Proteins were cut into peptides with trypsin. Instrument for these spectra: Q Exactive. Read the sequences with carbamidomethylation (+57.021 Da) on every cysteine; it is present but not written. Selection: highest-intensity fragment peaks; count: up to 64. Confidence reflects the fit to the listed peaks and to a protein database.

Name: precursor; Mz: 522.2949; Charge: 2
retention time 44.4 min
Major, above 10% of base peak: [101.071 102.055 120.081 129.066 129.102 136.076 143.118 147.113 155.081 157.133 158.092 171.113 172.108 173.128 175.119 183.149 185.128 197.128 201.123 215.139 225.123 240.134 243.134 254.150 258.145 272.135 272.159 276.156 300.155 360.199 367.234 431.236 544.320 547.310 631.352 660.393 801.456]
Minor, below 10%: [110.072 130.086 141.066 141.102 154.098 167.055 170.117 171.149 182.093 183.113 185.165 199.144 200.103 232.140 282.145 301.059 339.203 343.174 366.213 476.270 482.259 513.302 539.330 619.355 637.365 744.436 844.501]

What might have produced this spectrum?
ELGLSLAANR
Chance of being right: 0.99

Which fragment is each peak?
631.352 y6
215.139 a2
801.456 y8
431.236 y4
225.123 b2-H2O
544.320 y5
175.119 y1
143.118 internal-LG-CO
258.145 internal-GLS
360.199 y3
173.128 internal-LS-CO
102.055 a1
201.123 internal-LS
300.155 b3
240.134 internal-GLS-H2O
272.135 y2-NH3
243.134 b2
272.159 a3
185.128 internal-LA
158.092 y1-NH3
157.133 internal-LA-CO
171.113 internal-LG
744.436 y7
183.113 internal-LS-H2O
282.145 b3-H2O
343.174 y3-NH3
482.259 b5-H2O

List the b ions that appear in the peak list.
b2 and b3.

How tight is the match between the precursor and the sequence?
That is an error of -1.8 ppm, since the calculated m/z is 522.2958.

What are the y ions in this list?
y1, y3, y4, y5, y6, y7 and y8.

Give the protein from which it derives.
histidine kinase (Synpcc7942_2282, Q31KV7), residues 254 to 263; the same sequence is also encoded elsewhere (other genes: 1).